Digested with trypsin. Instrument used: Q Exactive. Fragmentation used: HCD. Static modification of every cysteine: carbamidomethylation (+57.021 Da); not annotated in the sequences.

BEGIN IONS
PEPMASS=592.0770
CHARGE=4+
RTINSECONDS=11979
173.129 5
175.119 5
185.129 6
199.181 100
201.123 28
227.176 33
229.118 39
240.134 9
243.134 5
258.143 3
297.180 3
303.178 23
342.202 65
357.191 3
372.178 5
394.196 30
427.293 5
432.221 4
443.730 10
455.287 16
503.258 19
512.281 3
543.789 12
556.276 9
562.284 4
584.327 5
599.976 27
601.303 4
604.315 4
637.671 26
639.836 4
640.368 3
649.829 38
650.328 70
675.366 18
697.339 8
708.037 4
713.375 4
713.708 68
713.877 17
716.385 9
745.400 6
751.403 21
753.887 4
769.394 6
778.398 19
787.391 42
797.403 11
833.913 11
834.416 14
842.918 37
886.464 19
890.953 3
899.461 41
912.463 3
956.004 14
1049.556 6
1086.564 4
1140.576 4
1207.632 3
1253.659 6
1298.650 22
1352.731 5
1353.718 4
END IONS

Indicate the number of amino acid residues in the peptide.
20 residues in total.

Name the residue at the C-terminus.
Arginine (R)

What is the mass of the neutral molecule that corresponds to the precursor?
2364.279 Da, which is the difference m/z − 1.00728 multiplied by 4.

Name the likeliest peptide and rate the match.
LLDLLLEEKPDSIVHFAEQR
Est. probability: 99%

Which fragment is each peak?
SI-CO internal (173.13); y1 (175.12); a2 (199.18); SI internal (201.12); b2 (227.18); LD internal (229.12); EK-H2O internal (240.13); LE internal (243.13); EK internal (258.14); y2 (303.18); b3 (342.20); LEE internal (372.18); y6^2+ (394.20); a4 (427.29); y3 (432.22); y7^2+ (443.73); b4 (455.29); y4 (503.26); y9^2+ (543.79); y14^3+ (562.28); y15^3+ (599.98); y10^2+ (601.30); y16^3+ (637.67); b11^2+ (640.37); y11^2+ (649.83); y5 (650.33); y17^3+ (675.37); y18^3+ (713.71); y12^2+ (713.88); y19^3+ (751.40); y13-H2O^2+ (769.39); y13^2+ (778.40); y6 (787.39); y14-H2O^2+ (833.91); y14-H2O^2+ isotope (834.42); y14^2+ (842.92); y15-NH3^2+ (890.95); y15^2+ (899.46); y16^2+ (956.00); y9 (1086.56); y11 (1298.65)

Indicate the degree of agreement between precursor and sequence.
We calculate m/z 592.0745, so the error is +4.2 ppm.

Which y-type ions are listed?
y1, y2, y3, y4, y5, y6, y7, y9, y10, y11, y12, y13, y14, y15, y16, y17, y18 and y19.

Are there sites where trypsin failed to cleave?
It has none.